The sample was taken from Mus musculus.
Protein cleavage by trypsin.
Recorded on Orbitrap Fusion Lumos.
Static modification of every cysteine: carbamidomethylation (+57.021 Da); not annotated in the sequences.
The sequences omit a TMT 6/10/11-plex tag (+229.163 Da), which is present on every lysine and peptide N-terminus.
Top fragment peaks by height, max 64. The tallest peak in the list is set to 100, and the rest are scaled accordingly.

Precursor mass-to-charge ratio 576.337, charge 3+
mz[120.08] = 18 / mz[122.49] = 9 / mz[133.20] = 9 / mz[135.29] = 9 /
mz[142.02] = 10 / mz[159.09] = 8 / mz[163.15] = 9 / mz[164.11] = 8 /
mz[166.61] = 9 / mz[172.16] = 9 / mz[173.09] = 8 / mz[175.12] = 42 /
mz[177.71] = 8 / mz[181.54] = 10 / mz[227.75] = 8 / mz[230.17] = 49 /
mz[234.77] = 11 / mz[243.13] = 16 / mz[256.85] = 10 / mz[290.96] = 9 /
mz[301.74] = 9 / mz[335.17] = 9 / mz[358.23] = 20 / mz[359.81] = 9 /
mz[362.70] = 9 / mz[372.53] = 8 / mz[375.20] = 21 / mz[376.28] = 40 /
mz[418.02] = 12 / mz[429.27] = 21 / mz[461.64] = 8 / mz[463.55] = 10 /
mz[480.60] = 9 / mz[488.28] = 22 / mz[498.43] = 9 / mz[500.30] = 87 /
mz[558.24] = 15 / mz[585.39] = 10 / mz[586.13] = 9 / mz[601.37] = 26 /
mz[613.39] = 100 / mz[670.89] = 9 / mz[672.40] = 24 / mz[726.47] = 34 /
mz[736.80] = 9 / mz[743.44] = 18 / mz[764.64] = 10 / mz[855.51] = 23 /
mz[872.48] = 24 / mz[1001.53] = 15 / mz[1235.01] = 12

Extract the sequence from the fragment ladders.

The precursor has m/z 576.337 and charge 3+, which gives a neutral mass of 1725.989 Da.

y series (read from the C-terminus; start 19.018, water plus a proton):
y1 175.12: +156.10 = R
y3 375.20: +200.08 = a gap that may be A + E (this step gives no order)
y4 488.28: +113.08 = L/I
y5 601.37: +113.09 = L/I
y6 672.40: +71.03 = A
y7 743.44: +71.04 = A
y8 872.48: +129.04 = E
y9 1001.53: +129.05 = E
Last y ion to MH+: 725.47 = an unread stretch

For the b series, read from the N-terminus and start from a proton (1.007):
b1 358.23: +357.22 = Q with the terminal +229.16
b2 429.27: +71.04 = A
b3 500.30: +71.03 = A
b4 613.39: +113.09 = L/I
b5 726.47: +113.08 = L/I
b6 855.51: +129.04 = E

Reading, N- to C-terminus: QAALLEEAALL(200.08 Da)R (unresolved stretches are given as masses). L = Leu or Ile.

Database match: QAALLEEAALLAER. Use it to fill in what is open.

200.08 Da is AE, whose residues add up to 200.080.
The whole peptide comes to 1725.983 Da, against 1725.989 measured.

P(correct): 99%
Ion assignments:
175.12  y1
230.17  intact tag
243.13  int. LE
358.23  b1
375.20  y3
429.27  b2
488.28  y4
500.30  b3
585.39  a4
601.37  y5
613.39  b4
672.40  y6
726.47  b5
743.44  y7
855.51  b6
872.48  y8
1001.53  y9